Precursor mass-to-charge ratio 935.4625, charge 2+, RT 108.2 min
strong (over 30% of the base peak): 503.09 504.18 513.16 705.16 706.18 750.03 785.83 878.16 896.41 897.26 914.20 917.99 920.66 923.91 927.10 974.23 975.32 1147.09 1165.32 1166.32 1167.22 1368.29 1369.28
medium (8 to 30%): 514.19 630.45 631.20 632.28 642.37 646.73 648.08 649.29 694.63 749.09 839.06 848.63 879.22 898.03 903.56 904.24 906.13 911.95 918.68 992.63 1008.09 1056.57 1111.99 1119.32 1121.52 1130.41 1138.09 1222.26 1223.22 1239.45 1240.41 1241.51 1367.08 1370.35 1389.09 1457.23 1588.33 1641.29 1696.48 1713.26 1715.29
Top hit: [TMT6plex]-PSSFTFPGDSDSLQR - favoured
Peak assignments: y_4 (503.09), y_4 isotope (504.18), b_4 (648.08), y_6 (705.16), b_5 (749.09), b_6-H2O (878.16), b_6-H2O isotope (879.22), b_6 (896.41), p-NH3 2+ (927.10), y_9 (974.23), b_7-H2O (975.32), y_10 (1121.52), b_9 (1165.32), y_11 (1222.26), y_11 isotope (1223.22)

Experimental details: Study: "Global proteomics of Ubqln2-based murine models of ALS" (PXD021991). Organisms in this study: Homo sapiens and Mus musculus. Recorded for this sample: material: hippocampus; tmt channels: Ubqln2 knockout and wild type littermates mixed; method: TMT10-plex SPS-MS3, Orbitrap Fusion; fraction: 7. Digested with trypsin. Fragmented by CID. Low-resolution MS/MS; allow 0.5 m/z on fragment masses.